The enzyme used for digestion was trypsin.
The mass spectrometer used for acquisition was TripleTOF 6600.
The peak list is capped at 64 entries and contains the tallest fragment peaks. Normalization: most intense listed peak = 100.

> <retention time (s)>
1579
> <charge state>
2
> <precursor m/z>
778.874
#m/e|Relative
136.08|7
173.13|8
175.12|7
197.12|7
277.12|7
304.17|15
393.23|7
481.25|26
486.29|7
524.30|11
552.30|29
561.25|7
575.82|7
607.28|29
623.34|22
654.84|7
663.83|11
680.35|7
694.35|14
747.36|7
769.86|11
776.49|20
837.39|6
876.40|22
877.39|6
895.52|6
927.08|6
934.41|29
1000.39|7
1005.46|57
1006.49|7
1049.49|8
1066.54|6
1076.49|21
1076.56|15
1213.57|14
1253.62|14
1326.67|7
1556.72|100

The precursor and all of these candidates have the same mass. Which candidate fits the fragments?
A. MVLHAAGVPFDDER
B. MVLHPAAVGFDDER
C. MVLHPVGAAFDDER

Pick A, MVLHAAGVPFDDER.

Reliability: 0.99
Identified fragments: y1 (175.12) | b4 (481.25) | b5 (552.30) | y11++ (607.28) | b6 (623.34) | y12++ (663.83) | b7 (680.35) | prec-H2O++ (769.86) | y7 (877.39) | y8 (934.41) | y9 (1005.46) | y10 (1076.49) | y11 (1213.57) | b12 (1253.62) | y12 (1326.67)